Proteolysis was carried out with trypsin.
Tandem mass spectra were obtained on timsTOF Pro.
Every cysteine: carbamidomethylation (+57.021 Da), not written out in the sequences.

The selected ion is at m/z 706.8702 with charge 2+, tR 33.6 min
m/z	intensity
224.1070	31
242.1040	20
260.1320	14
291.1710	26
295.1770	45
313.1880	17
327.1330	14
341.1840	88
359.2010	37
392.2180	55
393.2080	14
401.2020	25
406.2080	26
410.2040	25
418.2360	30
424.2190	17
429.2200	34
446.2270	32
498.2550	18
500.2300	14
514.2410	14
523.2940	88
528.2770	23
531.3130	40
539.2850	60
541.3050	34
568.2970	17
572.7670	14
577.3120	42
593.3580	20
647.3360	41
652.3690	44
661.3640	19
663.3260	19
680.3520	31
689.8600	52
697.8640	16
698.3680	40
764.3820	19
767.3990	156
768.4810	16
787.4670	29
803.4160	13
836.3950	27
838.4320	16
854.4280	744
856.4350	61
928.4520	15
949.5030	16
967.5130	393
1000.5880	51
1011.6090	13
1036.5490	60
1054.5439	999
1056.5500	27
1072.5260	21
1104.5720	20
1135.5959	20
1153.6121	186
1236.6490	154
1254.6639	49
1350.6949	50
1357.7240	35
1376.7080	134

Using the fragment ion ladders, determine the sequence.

For the precursor at m/z 706.8702 in charge state 2+, the neutral mass is 1411.726 Da.

y series, C-terminal residue first, counted from water plus a proton (19.018):
y 291.1710: +272.1532 = a stretch that the mass alone does not identify
y 392.2180: +101.0470 = T
y 539.2850: +147.0670 = F
y 652.3690: +113.0840 = L/I
y 767.3990: +115.0300 = D
y 854.4280: +87.0290 = S
y 967.5130: +113.0850 = L/I
y 1054.5439: +87.0309 = S
y 1153.6121: +99.0682 = V
y 1254.6639: +101.0518 = T
Gap between the last y ion and the whole peptide (MH+): 158.07 = a gap that may be A + S, or G + T (this step gives no order)

These singly charged ions give only part of the sequence: [158.07]TVSLSDLFT[272.1532]. L is written for L/I.

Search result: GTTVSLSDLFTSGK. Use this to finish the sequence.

158.07: GT, 158.069 by calculation
272.1532: SGK, 272.148 by calculation
Calculated mass 1411.719 Da; observed 1411.726 Da.

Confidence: firm
Assignments:
| m/z | ion |
|---|---|
| 1054.54 | y10 |
| 854.43 | y8 |
| 967.51 | y9 |
| 1153.61 | y11 |
| 767.40 | y7 |
| 1236.65 | y12-18 |
| 341.18 | b4-18 |
| 539.29 | y5 |
| 392.22 | y4 |
| 1254.66 | y12 |
| 652.37 | y6 |
| 577.31 | y11^2+ |
| 541.31 | b6-18 |
| 446.23 | b5 |
| 291.17 | y3 |
| 1135.60 | y11-18 |
| 1104.57 | b11-18 |
| 949.50 | y9-18 |
| 697.86 | prec-18^2+ |